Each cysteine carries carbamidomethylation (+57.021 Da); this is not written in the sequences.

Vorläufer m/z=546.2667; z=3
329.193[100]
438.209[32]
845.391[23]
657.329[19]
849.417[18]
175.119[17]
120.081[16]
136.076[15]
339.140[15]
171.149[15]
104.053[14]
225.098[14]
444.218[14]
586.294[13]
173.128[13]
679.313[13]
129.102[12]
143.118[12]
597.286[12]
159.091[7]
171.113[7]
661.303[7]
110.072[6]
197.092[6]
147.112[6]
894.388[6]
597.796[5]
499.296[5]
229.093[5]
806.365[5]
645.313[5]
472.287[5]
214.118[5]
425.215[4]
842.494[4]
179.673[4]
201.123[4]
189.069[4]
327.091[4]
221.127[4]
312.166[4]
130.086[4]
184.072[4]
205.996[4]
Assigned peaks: no ion series assigned
Rank 1: not identified
Measured neutral mass: 1635.778 Da

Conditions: Protein cleavage by trypsin. Spectra were acquired by HCD fragmentation; the instrument was Q Exactive HF.